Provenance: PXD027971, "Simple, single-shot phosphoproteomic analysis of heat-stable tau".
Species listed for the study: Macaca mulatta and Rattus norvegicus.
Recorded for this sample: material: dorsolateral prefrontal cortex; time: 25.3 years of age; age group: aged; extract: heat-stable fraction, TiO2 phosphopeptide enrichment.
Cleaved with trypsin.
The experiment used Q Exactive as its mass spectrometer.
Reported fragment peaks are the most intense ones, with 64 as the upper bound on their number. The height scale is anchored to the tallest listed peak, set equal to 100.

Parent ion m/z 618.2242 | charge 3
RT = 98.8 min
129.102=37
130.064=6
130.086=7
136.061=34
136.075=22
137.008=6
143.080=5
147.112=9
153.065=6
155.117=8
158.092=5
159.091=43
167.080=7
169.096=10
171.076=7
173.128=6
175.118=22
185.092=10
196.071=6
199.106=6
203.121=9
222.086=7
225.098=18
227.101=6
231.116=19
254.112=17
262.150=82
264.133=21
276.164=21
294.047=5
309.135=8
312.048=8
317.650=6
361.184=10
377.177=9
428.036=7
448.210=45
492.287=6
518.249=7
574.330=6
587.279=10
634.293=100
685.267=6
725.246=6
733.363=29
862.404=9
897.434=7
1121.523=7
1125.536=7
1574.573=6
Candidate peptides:
* S(ph)TS(ph)PPPS(ph)PEVWADSR - low, 55%
* ST(ph)S(ph)PPPS(ph)PEVWADSR - low, 40%
Measured neutral mass: 1851.651 Da
Matched peaks under the best match: y1 at 175.118; y2 at 262.150; y3 at 377.177; y4 at 448.210; y5 at 634.293; y5^2 at 317.650; y6 at 733.363; y7 at 862.404; y1-NH3 at 158.092; y5-NH3^2 at 309.135; y10-H3PO4 at 1125.536; b2-H3PO4 at 171.076; int PE-CO at 199.106; int PE at 227.101; imm W at 159.091